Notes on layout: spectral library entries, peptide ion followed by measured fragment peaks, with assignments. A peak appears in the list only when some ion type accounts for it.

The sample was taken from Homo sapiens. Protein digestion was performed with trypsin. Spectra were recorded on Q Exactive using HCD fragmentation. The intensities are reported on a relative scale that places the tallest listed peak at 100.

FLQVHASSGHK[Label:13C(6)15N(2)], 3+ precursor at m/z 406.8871
101.071|4% imm(Q)
110.072|28% imm(H)
120.081|100% imm(F)
137.117|8% y1-H2O
155.127|9% y1
195.087|2% int GH
200.140|5% int QV-CO
209.103|4% int HA
228.134|2% int QV
233.165|22% a2
242.150|6% int LQ
261.159|4% b2
274.176|2% y2-H2O
320.169|2% y9 3+
357.184|7% y7-H2O 2+
366.188|11% y7 2+
389.217|2% b3
415.722|4% y8 2+
470.748|7% y9-H2O 2+
471.238|12% y9-NH3 2+
479.749|2% y9 2+
523.273|6% y5
527.294|2% y10-H2O 2+
536.294|7% y10 2+
576.299|4% y6-H2O
594.309|10% y6
713.359|4% y7-H2O
731.370|11% y7
830.434|6% y8
Match confidence: 99%